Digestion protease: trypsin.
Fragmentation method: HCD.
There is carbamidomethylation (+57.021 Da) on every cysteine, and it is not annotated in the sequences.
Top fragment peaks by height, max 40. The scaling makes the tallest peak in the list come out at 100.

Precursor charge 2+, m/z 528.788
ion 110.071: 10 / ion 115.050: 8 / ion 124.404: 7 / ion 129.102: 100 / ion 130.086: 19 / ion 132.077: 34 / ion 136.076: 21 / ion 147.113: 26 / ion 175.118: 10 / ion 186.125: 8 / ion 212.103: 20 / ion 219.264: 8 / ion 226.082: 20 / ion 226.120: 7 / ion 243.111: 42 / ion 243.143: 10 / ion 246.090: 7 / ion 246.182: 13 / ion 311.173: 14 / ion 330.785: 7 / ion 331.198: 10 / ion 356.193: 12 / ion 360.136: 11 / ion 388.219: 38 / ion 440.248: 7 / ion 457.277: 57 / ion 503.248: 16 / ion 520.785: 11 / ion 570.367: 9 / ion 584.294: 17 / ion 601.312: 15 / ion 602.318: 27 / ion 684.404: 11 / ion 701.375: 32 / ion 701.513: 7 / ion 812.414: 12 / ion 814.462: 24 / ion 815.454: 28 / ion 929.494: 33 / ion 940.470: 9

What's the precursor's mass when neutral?
1055.561 Da, from (m/z − 1.00728) × 2.

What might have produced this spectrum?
{"NQLVVDGPSK": 0.99}

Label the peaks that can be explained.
[(147.113, "y1"), (331.198, "y3"), (388.219, "y4"), (503.248, "y5"), (602.318, "y6"), (701.375, "y7"), (814.462, "y8"), (243.111, "b2"), (356.193, "b3"), (129.102, "y1-H2O"), (130.086, "y1-NH3"), (226.082, "b2-NH3")]

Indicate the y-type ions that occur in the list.
y1, y3, y4, y5, y6, y7 and y8.

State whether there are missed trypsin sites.
Zero missed sites.

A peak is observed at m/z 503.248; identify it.
The peak at m/z 503.248 is the ion y5, which here means the last 5 residues (DGPSK), charge 1+.